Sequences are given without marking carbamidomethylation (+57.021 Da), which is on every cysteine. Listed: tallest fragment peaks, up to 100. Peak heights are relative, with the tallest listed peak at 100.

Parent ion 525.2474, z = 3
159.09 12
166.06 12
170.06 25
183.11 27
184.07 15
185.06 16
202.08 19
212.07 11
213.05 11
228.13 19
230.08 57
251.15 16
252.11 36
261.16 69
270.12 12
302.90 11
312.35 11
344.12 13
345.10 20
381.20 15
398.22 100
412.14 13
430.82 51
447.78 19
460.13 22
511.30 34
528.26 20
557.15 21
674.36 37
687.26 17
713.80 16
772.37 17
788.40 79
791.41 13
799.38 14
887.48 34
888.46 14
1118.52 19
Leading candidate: INDNDDVNYIHNK
ID confidence: near certain
Could also be: none
Elemental formula: C66H100N20O25 | Mass error: +2.2 ppm | Share of listed intensity explained: 61% | Neutral mass: 1572.720 Da | Stretches of unproven order: I1-N2, D3-D6, N12-K13
Fragment matches:
| m/z | ion |
|---|---|
| 261.16 | y2 |
| 398.22 | y3 |
| 511.30 | y4 |
| 674.36 | y5 |
| 788.40 | y6 |
| 887.48 | y7 |
| 228.13 | b2 |
| 687.26 | b6 |
| 202.08 | internal-ND-CO |
| 230.08 | internal-ND |
| 251.15 | internal-IH |
| 252.11 | internal-HN |
| 344.12 | internal-NDN |
| 345.10 | internal-DND |
| 460.13 | internal-DNDD |
| 528.26 | internal-NYIH |

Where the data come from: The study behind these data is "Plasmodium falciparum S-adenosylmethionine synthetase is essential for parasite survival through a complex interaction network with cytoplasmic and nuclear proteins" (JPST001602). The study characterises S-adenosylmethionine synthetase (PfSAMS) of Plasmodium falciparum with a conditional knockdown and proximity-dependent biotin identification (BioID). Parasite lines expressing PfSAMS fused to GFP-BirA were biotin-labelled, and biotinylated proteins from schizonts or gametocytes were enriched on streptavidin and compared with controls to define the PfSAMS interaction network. The sample was digested using trypsin. Frag. method: HCD.